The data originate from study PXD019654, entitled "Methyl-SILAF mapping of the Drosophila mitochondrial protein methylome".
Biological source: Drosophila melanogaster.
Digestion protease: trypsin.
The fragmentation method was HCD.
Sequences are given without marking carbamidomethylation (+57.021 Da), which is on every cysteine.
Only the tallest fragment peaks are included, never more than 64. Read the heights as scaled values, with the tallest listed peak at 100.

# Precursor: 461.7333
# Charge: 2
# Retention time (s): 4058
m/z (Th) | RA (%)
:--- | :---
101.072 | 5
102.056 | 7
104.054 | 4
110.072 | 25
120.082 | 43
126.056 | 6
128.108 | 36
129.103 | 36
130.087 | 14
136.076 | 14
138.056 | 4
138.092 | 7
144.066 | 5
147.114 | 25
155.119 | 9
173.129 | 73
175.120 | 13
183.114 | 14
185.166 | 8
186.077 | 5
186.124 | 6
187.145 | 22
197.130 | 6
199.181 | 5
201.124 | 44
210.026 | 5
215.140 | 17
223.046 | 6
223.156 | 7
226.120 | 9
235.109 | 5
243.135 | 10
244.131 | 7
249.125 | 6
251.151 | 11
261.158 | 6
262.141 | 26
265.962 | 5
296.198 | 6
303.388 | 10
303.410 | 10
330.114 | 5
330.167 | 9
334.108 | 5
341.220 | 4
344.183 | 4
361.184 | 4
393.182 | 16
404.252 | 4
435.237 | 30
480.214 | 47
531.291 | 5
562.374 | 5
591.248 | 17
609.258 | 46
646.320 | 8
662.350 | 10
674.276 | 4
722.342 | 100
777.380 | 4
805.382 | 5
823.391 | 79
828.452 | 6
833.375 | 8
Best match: VTLESMDK
Reliability: 0.99
Other possibilities: n/a
Mods: none
Formula: C38H67N9O15S
Intensity explained: 63%
Bonds covered: 7 of 7
From protein: Calcium uniporter protein, mitochondrial (MCU, Q8IQ70)
Organism: Drosophila melanogaster
Measured neutral mass: 921.452 Da
Fragment ions: imm(E) at 102.06, imm(M) at 104.05, y1-H2O at 129.10, y1-NH3 at 130.09, y1 at 147.11, a2 at 173.13, b2-H2O at 183.11, internal-TL-CO at 187.15, internal-TL-H2O at 197.13, b2 at 201.12, internal-TL at 215.14, internal-LE at 243.14, y2-H2O at 244.13, y2 at 262.14, b3-H2O at 296.20, internal-LES at 330.17, internal-SMD at 334.11, internal-TLE at 344.18, y3 at 393.18, y4 at 480.21, y5-H2O at 591.25, y5 at 609.26, y6 at 722.34, y7-H2O at 805.38, y7 at 823.39